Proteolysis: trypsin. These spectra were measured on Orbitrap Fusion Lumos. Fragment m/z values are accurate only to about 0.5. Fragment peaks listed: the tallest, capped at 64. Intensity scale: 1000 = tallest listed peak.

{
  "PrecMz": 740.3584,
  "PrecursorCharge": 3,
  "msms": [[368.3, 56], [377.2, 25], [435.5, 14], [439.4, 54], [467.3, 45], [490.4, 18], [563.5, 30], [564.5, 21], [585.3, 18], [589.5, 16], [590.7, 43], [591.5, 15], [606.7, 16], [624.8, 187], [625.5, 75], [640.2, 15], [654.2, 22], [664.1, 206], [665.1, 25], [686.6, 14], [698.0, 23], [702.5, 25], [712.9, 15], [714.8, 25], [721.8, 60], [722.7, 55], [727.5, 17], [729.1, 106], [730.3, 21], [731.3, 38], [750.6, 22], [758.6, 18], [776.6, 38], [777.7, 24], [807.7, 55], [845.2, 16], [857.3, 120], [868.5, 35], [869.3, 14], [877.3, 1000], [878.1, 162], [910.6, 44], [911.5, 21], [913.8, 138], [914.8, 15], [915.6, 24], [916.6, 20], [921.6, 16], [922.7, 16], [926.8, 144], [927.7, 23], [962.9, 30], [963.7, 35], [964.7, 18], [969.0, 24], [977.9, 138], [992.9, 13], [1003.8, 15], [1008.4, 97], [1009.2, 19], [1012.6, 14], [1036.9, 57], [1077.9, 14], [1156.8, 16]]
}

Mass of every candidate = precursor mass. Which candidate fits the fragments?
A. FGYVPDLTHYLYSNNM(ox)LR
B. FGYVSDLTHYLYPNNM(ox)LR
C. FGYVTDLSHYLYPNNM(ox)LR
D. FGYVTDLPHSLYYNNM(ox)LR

Best fit: A
Matched b and y ions stand at 13 for A, 8 for B, 8 for C and 8 for D.

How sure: 0.99
Assignments:
368.3 → b3
467.3 → b4
654.2 → b11(2+)
664.1 → y10(2+)
750.6 → y6
877.3 → y14(2+)
926.8 → y15(2+)
1008.4 → y16(2+) or y8-H2O